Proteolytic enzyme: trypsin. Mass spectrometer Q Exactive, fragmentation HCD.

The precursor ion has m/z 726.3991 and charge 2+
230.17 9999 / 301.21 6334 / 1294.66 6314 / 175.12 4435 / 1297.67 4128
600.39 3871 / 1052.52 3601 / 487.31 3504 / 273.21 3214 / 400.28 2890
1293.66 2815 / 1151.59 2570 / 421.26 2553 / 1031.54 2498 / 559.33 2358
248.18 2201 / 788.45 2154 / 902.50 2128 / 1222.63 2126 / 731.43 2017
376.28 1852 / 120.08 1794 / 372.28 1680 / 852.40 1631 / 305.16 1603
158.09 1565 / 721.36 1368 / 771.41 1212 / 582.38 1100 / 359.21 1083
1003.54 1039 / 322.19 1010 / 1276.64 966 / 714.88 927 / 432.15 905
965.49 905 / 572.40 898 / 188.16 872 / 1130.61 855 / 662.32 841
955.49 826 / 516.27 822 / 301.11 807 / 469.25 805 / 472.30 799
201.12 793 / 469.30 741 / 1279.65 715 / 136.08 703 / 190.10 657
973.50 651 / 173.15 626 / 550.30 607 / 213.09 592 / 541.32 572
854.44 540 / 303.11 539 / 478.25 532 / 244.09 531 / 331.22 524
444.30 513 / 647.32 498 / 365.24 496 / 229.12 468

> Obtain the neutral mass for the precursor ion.
Taking the proton mass 1.00728 off the m/z and then multiplying by 2 gives 1450.784 Da.

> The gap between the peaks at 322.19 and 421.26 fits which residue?
The gap is 99.07, which matches valine (V), residue mass 99.07.

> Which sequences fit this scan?
[TMT6plex]-AVSIMGNEVFR
Est. probability: 0.99

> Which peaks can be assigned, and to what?
m/z 175.12: y1
m/z 322.19: y2
m/z 421.26: y3
m/z 550.30: y4
m/z 721.36: y6
m/z 852.40: y7
m/z 965.49: y8
m/z 1052.52: y9
m/z 1151.59: y10
m/z 301.21: b1
m/z 400.28: b2
m/z 487.31: b3
m/z 600.39: b4
m/z 731.43: b5
m/z 788.45: b6
m/z 902.50: b7
m/z 1031.54: b8
m/z 1130.61: b9
m/z 158.09: y1-NH3
m/z 305.16: y2-NH3
m/z 647.32: y5-NH3
m/z 469.30: b3-H2O
m/z 582.38: b4-H2O
m/z 273.21: a1
m/z 372.28: a2
m/z 572.40: a4
m/z 1003.54: a8
m/z 201.12: int. SI
m/z 229.12: int. EV
m/z 244.09: int. NE
m/z 301.11: int. GNE
m/z 303.11: int. MGN
m/z 432.15: int. MGNE
m/z 120.08: imm. F
m/z 230.17: whole tag

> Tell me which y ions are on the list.
y1, y2, y3, y4, y6, y7, y8, y9 and y10.